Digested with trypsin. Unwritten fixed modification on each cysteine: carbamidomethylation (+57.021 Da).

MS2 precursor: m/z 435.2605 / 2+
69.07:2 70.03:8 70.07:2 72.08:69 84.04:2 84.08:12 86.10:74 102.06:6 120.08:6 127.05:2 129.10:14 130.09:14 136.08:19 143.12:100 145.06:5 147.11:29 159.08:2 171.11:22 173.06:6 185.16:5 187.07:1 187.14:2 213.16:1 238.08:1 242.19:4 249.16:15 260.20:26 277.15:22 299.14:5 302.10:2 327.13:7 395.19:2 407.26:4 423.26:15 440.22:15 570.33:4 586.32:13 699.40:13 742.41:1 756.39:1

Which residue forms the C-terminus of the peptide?
That is lysine (K).

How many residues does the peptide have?
Number of residues: 7.

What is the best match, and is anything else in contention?
AVIYYLK (confidence 99%)

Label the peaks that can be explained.
72.08: imm(V) | 84.08: imm(K-NH3) | 86.10: imm(L/I) | 129.10: y1-H2O | 130.09: y1-NH3 | 136.08: imm(Y) | 143.12: a2 | 147.11: y1 | 171.11: b2 | 185.16: int VI-CO | 213.16: int VI | 242.19: y2-H2O | 249.16: int IY-CO | 260.20: y2 | 277.15: int IY | 299.14: int YY-CO | 327.13: int YY | 423.26: y3 | 440.22: int IYY | 586.32: y4 | 699.40: y5
Probably co-isolated: DGEYFIK (2+, m/z 436.21): 173.06: b2 | 302.10: b3 | 407.26: y3 | 570.33: y4 | 756.39: y6